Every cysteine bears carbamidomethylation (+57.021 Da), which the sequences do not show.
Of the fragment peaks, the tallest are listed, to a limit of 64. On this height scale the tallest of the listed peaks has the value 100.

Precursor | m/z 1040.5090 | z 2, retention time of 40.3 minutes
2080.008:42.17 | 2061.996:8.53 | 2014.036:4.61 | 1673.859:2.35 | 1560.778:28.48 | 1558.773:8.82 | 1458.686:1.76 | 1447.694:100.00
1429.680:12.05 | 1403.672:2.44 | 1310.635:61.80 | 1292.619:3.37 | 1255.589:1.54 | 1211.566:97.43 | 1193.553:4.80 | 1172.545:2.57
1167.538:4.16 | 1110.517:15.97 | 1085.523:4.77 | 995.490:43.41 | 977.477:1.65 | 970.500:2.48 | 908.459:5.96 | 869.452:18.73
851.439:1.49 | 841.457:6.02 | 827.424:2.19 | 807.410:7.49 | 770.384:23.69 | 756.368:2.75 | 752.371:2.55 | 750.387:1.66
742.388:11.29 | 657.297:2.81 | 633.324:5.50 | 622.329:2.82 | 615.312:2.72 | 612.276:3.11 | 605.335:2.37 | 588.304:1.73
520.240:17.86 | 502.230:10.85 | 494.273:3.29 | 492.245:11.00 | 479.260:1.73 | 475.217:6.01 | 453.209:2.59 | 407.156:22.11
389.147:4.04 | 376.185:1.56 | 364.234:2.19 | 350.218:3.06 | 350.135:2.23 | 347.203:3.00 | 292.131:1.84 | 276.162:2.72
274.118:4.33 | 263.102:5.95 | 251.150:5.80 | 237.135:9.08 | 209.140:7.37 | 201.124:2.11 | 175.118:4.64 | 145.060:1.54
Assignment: GSFDIIHVTDSTGQQFATR
Posterior probability: 99%
Matched intensity: 92%
Backbone bonds with an ion: 16 of 18
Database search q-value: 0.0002
Precursor neutral mass: 2079.003 Da
Residues the ladder does not order: G1-S2, A17-T18
Peak identities: b2 (145.060), y1 (175.118), int VT (201.124), int HV-CO (209.140), int HV (237.135), int IH (251.150), int FD (263.102), b3-H2O (274.118), b3 (292.131), y3 (347.203), int SFD (350.135), int IHV (350.218), int IIH (364.234), int FDI (376.185), b4-H2O (389.147), b4 (407.156), int HVTD (453.209), int DIIH (479.260), a5 (492.245), y4 (494.273), b5-H2O (502.230), b5 (520.240), b6-H2O (615.312), y5 (622.329), b6 (633.324), a7 (742.388), y6 (750.387), b7-H2O (752.371), b7 (770.384), y7 (807.410), a8 (841.457), b8-H2O (851.439), b8 (869.452), y8 (908.459), b9 (970.500), y9-H2O (977.477), y9 (995.490), b10 (1085.523), y10 (1110.517), y11-H2O (1193.553), y11 (1211.566), b12-H2O (1255.589), y12-H2O (1292.619), y12 (1310.635), y13-H2O (1429.680), y13 (1447.694), b14 (1458.686), y14 (1560.778), y15 (1673.859), p (2080.008)

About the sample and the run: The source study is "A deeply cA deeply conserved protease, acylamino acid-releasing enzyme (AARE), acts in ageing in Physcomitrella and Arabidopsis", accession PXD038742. Protonema extracts; anti-GFP (GFP-Trap) immunoprecipitation of Citrine-tagged AARE; SDS-PAGE band excision or on-bead trypsin digestion, C18 StageTips; nanoLC-MS/MS on Orbitrap Q Exactive Plus; Mascot and MaxQuant label-free quantification. Sample conditions: organism: Physcomitrella patens. The sample was digested using trypsin.